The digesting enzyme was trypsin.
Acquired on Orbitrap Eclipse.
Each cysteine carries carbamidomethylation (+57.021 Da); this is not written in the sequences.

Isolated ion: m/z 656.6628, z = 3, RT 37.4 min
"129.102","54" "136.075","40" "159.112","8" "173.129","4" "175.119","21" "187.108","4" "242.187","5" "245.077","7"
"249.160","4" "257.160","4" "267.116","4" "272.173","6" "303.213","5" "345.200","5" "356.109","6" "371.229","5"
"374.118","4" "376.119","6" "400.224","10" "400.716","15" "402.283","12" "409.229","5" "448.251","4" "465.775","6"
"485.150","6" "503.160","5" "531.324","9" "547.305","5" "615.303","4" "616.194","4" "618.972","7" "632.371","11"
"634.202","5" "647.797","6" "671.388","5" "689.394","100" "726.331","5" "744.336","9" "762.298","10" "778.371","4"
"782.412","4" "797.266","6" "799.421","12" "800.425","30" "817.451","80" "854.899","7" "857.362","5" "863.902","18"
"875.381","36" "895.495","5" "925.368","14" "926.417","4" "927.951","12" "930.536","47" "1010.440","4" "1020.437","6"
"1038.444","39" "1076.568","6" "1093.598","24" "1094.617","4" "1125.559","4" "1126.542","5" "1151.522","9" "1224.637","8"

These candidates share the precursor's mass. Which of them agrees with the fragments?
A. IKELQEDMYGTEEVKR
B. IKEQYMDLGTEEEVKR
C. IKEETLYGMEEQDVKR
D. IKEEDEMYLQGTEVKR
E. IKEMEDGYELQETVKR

D, namely IKEEDEMYLQGTEVKR. b and y ions with a match: 8 for A, 8 for B, 8 for C, 23 for D and 8 for E.

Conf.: 99%
Peak annotations: 175.12: y1+, 303.21: y2+, 402.28: y3+, 531.32: y4+, 632.37: y5+, 689.39: y6+, 345.20: y6++, 817.45: y7+, 409.23: y7++, 930.54: y8+, 465.78: y8++, 1093.60: y9+, 547.31: y9++, 1224.64: y10+, 863.90: y14++, 927.95: y15++, 618.97: y15+++, 242.19: b2+, 371.23: b3+, 615.30: b5+, 744.34: b6+, 875.38: b7+, 1038.44: b8+, 1151.52: b9+, 257.16: y4-H2O++, 671.39: y6-H2O+, 800.43: y7-NH3+, 400.22: y7-H2O++, 400.72: y7-NH3++, 1076.57: y9-NH3+, 854.90: y14-H2O++, 726.33: b6-H2O+, 857.36: b7-H2O+, 1020.44: b8-H2O+, 245.08: int(ED), 356.11: int(EED-H2O), 374.12: int(EED), 376.12: int(DEM), 503.16: int(EEDE), 136.08: imm(Y)